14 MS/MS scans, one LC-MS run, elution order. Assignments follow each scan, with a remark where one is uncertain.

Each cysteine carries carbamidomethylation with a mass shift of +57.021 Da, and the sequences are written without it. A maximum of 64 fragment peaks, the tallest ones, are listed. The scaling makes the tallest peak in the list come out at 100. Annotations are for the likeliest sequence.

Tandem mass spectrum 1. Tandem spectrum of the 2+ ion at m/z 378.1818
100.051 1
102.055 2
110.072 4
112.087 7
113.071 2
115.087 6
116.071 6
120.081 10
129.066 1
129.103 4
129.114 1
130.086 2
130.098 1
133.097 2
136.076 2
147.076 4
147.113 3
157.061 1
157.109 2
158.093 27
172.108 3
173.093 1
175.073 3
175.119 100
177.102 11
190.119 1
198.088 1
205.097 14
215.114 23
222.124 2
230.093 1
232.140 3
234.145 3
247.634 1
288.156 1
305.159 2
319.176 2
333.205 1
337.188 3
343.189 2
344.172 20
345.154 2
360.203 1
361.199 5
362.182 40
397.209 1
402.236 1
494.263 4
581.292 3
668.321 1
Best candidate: no peptide assigned
Precursor neutral mass: 754.349 Da

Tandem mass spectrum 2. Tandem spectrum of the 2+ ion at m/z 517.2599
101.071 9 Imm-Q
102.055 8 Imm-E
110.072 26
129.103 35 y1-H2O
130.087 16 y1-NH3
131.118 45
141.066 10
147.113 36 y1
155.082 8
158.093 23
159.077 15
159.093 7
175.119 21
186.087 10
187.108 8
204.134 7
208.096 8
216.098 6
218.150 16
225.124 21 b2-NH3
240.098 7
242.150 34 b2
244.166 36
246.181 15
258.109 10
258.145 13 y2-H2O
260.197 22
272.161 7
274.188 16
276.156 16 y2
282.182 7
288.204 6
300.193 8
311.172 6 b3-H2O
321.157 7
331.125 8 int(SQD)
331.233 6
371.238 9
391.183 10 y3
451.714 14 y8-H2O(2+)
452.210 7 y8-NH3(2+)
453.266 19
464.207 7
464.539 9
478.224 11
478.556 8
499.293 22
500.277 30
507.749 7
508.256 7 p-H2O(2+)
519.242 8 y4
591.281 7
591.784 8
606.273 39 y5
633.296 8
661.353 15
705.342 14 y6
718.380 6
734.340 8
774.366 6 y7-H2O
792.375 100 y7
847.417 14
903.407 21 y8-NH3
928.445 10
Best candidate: LQSVSQDEK
Assignment confidence: very strong, 99%
Close rivals: none in contention
Molecular formula: C42H72N12O18; Precursor neutral mass: 1032.505 Da; Order not shown by the fragments: L1-Q2

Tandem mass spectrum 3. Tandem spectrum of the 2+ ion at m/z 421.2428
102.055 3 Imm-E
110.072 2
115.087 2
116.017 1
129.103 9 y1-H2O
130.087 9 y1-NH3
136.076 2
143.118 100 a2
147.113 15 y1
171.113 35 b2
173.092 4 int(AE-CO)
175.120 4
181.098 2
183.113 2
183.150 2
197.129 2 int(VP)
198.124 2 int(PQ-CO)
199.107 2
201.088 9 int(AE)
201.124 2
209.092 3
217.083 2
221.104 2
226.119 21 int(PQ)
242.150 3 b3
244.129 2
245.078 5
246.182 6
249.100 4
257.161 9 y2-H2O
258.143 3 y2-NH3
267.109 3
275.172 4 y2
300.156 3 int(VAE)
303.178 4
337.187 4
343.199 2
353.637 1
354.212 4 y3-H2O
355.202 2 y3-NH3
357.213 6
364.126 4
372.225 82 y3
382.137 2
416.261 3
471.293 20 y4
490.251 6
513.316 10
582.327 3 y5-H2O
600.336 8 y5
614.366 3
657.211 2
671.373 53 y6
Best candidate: AVAEVPQK
Assignment confidence: strong, 95%
Close rivals: none in contention
Molecular formula: C37H64N10O12; Precursor neutral mass: 840.471 Da; Order not shown by the fragments: A1-V2

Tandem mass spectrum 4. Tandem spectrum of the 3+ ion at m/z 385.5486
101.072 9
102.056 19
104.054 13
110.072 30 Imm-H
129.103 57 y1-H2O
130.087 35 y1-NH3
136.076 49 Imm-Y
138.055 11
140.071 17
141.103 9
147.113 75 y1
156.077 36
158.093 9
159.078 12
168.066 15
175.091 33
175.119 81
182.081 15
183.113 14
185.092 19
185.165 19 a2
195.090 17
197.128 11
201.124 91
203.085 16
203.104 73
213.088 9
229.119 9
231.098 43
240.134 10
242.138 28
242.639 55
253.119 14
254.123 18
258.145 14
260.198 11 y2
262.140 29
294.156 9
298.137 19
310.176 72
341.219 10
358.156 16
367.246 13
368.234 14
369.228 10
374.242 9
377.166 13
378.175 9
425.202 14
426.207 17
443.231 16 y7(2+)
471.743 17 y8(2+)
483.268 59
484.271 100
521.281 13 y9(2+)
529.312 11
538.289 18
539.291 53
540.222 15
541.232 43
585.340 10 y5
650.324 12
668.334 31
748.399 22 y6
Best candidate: LVGHYTSHIK
Assignment confidence: very strong, 98%
Close rivals: none in contention
Molecular formula: C53H83N15O14; Precursor neutral mass: 1153.624 Da; Order not shown by the fragments: T6-H8

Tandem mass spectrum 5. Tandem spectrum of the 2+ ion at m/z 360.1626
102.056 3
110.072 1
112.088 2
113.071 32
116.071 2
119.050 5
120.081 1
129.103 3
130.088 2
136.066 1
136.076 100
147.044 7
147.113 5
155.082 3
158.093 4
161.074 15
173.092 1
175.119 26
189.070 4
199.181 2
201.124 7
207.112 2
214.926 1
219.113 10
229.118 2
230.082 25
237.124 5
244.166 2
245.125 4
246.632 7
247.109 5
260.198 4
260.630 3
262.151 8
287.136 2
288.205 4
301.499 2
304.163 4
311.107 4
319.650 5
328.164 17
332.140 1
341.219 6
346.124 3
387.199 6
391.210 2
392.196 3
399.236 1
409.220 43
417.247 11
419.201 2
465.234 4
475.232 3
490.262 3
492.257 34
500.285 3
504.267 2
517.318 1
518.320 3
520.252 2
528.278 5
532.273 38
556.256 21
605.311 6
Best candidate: no confident match
Precursor neutral mass: 718.311 Da

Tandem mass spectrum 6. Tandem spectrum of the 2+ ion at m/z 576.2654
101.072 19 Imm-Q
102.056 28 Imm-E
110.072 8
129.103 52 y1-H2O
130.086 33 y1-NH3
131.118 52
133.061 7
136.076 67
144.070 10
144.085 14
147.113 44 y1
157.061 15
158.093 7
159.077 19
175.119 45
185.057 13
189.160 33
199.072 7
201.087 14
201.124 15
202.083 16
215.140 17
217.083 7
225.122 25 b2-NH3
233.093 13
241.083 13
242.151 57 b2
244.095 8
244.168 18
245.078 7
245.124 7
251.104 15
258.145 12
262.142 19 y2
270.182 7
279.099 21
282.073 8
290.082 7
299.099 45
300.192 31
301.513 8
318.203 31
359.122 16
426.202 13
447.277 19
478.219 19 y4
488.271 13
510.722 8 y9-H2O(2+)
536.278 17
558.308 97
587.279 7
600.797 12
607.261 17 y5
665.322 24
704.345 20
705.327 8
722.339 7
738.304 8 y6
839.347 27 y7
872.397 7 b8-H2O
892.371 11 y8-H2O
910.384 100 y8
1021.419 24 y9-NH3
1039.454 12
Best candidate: LQATMETDDK
Assignment confidence: very strong, 99%
Close rivals: none in contention
Molecular formula: C46H78N12O20S; Precursor neutral mass: 1150.516 Da; Order not shown by the fragments: L1-Q2, T7-D8

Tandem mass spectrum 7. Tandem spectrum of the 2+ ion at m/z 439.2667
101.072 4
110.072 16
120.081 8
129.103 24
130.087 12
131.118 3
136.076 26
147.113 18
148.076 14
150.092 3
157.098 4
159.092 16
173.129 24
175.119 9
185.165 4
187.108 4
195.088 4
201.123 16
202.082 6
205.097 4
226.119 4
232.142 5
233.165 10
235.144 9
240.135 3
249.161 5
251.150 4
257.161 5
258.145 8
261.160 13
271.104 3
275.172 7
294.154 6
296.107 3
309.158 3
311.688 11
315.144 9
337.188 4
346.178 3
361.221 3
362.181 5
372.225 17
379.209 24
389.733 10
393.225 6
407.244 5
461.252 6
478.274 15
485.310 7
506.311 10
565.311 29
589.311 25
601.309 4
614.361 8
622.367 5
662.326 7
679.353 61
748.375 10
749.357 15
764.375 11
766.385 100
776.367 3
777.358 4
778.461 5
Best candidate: no reliable match
Precursor neutral mass: 876.519 Da

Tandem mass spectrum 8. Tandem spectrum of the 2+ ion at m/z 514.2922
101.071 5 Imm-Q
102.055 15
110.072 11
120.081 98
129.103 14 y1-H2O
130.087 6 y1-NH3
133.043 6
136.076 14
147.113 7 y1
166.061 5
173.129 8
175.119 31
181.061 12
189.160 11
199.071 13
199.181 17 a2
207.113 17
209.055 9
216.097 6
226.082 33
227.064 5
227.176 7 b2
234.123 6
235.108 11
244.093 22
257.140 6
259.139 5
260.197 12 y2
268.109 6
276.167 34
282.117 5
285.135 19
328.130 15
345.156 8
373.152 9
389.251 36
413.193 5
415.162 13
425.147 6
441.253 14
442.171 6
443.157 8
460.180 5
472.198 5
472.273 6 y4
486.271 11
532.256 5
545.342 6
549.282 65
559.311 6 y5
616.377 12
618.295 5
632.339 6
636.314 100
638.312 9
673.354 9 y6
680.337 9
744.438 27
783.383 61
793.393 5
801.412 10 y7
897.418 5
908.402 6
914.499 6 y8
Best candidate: LLQNSPDLK
Assignment confidence: strong, 90%
Close rivals: none in contention
Molecular formula: C45H78N12O15; Precursor neutral mass: 1026.570 Da; Order not shown by the fragments: P6-D7

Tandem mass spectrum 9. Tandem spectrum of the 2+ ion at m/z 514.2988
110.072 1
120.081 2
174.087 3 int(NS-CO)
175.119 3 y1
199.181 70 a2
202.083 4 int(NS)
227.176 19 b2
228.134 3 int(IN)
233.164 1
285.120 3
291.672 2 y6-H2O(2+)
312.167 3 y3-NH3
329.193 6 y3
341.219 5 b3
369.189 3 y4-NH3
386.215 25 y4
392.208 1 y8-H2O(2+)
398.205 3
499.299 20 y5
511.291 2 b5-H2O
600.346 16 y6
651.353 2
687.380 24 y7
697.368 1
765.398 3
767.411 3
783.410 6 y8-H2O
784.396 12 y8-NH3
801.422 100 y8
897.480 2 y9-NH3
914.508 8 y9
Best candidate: LINSTLGPGR
Assignment confidence: very strong, 99%
Close rivals: none in contention
Molecular formula: C44H78N14O14; Precursor neutral mass: 1026.583 Da; Order not shown by the fragments: P8-G9

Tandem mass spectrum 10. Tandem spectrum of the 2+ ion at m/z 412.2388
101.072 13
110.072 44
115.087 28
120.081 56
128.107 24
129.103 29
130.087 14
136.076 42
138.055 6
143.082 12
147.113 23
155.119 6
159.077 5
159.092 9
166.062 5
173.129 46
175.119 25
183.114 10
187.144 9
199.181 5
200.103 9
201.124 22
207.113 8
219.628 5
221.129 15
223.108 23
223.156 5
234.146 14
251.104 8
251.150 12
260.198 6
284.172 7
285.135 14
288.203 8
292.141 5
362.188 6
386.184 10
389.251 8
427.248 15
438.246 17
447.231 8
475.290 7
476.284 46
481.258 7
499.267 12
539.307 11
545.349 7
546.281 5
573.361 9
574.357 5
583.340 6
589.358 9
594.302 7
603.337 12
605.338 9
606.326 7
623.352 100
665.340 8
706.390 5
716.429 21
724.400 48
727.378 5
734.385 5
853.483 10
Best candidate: unknown
Precursor neutral mass: 822.463 Da

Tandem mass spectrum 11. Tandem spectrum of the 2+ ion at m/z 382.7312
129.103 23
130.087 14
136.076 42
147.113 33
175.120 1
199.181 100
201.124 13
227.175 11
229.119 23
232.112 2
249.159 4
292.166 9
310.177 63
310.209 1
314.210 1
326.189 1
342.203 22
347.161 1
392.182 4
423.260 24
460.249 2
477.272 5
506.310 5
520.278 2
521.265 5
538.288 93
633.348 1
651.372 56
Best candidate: not identified
Precursor neutral mass: 763.448 Da

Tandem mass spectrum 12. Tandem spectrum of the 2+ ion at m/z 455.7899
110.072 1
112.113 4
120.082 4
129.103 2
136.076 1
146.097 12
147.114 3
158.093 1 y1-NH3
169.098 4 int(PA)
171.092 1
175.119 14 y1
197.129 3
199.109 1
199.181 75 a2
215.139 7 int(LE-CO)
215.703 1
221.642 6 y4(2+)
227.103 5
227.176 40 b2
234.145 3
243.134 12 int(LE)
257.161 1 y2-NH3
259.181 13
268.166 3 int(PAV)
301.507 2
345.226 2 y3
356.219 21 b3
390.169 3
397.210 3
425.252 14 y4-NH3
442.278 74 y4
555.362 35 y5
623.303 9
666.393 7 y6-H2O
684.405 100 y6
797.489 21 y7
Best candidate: LLEIPAVR
Assignment confidence: strong, 95%
Close rivals: none in contention
Molecular formula: C42H75N11O11; Precursor neutral mass: 909.565 Da; Order not shown by the fragments: A6-V7

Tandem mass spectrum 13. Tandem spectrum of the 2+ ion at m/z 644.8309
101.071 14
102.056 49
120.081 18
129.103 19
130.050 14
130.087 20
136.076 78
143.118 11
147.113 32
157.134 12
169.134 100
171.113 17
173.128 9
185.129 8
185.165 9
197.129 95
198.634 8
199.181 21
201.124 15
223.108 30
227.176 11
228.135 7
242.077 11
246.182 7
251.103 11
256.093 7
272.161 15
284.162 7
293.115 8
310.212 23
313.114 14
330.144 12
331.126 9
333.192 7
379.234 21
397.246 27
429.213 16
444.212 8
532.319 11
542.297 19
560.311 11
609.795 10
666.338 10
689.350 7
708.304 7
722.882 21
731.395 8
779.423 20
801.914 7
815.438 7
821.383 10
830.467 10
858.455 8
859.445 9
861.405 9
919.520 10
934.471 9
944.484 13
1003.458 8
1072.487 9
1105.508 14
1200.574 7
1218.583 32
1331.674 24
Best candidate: no confident match
Precursor neutral mass: 1287.647 Da

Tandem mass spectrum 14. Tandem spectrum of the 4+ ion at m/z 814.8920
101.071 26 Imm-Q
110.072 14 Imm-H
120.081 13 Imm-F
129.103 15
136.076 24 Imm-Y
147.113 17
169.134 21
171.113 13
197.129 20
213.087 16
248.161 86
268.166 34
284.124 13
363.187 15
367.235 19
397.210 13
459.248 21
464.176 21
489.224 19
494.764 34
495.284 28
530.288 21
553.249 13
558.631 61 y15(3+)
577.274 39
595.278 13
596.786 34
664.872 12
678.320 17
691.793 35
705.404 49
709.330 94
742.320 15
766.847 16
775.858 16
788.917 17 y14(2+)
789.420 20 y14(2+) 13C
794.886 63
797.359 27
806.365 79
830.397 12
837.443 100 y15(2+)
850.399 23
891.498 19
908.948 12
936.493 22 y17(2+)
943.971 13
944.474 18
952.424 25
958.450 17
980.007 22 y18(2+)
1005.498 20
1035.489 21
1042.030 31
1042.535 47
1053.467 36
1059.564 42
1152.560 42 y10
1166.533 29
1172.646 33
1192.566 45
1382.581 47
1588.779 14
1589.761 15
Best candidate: SSQTSGQSMYIQSPTPPITLPVHGEHSSFR
Assignment confidence: weak, 60%
Close rivals: something unlisted, weak, 40%
Precursor neutral mass: 3255.539 Da

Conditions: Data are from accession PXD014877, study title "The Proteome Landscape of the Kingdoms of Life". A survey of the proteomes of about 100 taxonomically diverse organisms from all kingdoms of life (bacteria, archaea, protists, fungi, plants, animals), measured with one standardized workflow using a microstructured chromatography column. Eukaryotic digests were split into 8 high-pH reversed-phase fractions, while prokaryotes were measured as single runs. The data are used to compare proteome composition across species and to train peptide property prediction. Conditions of this sample: organism: Gallus gallus; fraction: high-pH fraction 7. Proteolysis: trypsin. Acquired on Q Exactive with HCD.